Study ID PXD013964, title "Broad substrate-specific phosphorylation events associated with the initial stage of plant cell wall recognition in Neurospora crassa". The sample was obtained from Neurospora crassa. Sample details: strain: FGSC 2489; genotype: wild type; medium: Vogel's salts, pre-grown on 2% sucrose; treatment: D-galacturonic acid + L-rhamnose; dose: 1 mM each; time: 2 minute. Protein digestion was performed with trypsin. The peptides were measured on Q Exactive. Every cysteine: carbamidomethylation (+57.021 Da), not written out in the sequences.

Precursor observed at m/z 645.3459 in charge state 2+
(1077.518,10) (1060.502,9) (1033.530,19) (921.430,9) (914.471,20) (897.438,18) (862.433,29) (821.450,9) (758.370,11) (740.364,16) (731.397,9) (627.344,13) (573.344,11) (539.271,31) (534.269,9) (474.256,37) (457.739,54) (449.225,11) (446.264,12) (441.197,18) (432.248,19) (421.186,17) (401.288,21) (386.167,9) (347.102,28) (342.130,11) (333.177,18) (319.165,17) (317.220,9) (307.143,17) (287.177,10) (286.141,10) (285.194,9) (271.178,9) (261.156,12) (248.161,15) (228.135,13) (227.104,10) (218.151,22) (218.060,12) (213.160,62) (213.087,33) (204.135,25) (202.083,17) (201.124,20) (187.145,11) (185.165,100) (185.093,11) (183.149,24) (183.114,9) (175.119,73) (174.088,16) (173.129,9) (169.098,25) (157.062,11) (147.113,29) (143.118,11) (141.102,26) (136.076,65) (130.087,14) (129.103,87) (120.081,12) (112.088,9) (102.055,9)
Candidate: IVYPEDELRR
Posterior probability: 0.90
Mods: none
Elemental formula: C57H92N16O18
Mass error: -0.2 ppm
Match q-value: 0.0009
Protein match: Small ribosomal subunit protein mS23 (rsm25, Q873E4)
Taxon: Neurospora crassa
Order not shown by the fragments: I1-V2, P4-D6, E7-R9
Peak annotations:
102.055,imm E
112.088,imm R-NH3
136.076,imm Y
175.119,y1
185.165,a2
213.160,b2
342.130,int. PED
449.225,y7-NH3²⁺
457.739,y7²⁺
539.271,y8²⁺
573.344,y4
897.438,y7-NH3
914.471,y7
1060.502,y8-NH3